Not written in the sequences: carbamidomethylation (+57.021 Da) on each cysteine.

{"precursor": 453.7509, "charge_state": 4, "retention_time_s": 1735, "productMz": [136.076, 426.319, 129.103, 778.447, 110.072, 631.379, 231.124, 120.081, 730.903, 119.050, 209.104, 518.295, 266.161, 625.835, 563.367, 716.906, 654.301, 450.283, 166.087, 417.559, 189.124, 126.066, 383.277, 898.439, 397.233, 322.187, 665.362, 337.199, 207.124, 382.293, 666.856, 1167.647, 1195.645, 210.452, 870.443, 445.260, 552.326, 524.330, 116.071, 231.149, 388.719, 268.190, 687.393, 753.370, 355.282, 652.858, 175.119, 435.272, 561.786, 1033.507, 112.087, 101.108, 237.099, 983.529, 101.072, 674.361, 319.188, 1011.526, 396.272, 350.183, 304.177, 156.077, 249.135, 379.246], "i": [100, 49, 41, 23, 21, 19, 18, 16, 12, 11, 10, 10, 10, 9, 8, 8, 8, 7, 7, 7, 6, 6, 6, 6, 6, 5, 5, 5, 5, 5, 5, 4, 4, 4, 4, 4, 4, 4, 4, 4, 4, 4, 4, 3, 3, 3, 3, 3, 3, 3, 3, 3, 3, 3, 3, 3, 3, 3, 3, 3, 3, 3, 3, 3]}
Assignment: KHALISGSDQGRPLYVA [secure, 99%]
Monoisotopic mass: 1810.9690 Da | Precursor error: +3.0 ppm | Matched intensity: 38% | Backbone bonds with an ion: 8 of 16 | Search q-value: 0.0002 | Neutral mass: 1810.974 Da | Stretches of unproven order: K1-H2, S6-R12, V16-A17
Annotation: y2 (189.124), b2 (266.161), b3 (337.199), b4 (450.283), b5 (563.367), b12²⁺ (625.835), b12³⁺ (417.559), b13²⁺ (674.361), b14²⁺ (730.903), b2-NH3 (249.135), b3-H2O (319.188), b13-H2O²⁺ (665.362), a1 (101.108), HAL internal (322.187), HALI internal (435.272), imm. Q (101.072), imm. H (110.072), imm. R-NH3 (112.087), imm. Y (136.076)

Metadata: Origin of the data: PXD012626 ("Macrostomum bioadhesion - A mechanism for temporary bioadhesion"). Derived from Macrostomum lignano. The sample: strain: DV1; material: tail tissue; extract: deglycosylated. The protease used was Lys-N. How were the spectra acquired? On Q Exactive, using HCD.